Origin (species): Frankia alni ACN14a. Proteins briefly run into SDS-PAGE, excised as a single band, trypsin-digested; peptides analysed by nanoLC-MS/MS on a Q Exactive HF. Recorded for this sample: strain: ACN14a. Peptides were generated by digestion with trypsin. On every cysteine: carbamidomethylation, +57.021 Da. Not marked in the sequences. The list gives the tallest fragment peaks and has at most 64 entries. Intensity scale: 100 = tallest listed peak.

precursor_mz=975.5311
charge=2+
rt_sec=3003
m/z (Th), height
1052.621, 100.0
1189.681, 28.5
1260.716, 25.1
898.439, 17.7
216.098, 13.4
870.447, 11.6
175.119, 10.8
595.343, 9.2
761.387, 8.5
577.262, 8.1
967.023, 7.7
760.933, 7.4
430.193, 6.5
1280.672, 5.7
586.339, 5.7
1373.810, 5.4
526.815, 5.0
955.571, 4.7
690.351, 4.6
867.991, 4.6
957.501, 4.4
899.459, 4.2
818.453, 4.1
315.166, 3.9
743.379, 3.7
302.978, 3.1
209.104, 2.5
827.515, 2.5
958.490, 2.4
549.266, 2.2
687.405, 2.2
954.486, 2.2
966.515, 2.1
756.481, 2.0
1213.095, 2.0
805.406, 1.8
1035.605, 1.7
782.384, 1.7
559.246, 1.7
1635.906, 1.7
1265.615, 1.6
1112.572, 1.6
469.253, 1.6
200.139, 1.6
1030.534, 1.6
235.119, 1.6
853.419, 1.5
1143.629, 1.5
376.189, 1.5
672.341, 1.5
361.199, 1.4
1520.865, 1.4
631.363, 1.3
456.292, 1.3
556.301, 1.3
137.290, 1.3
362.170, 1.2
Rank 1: SQVDFLAHPQAANGLIIR 0.99
Modifications: none
Formula: C87H140N26O25
Precursor mass error: -0.3 ppm
Intensity explained: 87%
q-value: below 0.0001
Protein: Uncharacterized protein (FRAAL4357, Q0RHM7)
Location: 297-314
Taxon: Frankia alni
Measured neutral mass: 1949.048 Da
Peak labels:
175.119 y1
756.481 y7
827.515 y8
955.571 y9
1052.621 y10
526.815 y10++
1189.681 y11
595.343 y11++
1260.716 y12
1373.810 y13
687.405 y13++
1520.865 y14
760.933 y14++
1635.906 y15
818.453 y15++
867.991 y16++
216.098 b2
315.166 b3
430.193 b4
577.262 b5
690.351 b6
761.387 b7
898.439 b8
1265.615 b12
1035.605 y10-NH3
559.246 b5-H2O
672.341 b6-H2O
743.379 b7-H2O
549.266 a5
870.447 a8
966.515 p-H2O++
967.023 p-NH3++
209.104 internal AH
235.119 internal HP
362.170 internal VDF
376.189 internal DFL
469.253 internal FLAH